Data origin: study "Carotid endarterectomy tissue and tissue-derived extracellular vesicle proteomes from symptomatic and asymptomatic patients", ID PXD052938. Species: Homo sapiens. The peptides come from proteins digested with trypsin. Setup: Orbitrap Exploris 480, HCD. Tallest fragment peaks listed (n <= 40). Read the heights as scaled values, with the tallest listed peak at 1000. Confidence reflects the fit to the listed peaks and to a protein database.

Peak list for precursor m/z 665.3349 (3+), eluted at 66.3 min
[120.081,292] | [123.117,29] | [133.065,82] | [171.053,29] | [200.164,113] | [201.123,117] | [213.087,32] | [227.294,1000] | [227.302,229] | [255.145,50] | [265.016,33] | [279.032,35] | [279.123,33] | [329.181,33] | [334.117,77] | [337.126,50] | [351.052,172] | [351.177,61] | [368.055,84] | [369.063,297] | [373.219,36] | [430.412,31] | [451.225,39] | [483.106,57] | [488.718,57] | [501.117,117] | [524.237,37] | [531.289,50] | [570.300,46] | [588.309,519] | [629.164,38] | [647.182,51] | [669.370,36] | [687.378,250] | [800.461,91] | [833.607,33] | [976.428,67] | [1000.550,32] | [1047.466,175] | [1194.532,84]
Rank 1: LLEM(diox)EEQAAFLVGSATPR
Est. probability: 35%
Marked peaks: y3 at 373.219; y5 at 531.289; y6 at 588.309; y7 at 687.378; y8 at 800.461; b8 at 976.428; b9 at 1047.466; b10 at 1194.532; y2-NH3 at 255.145; y6-H2O at 570.300; y7-H2O at 669.370; y10-H2O at 1000.550; immonium F at 120.081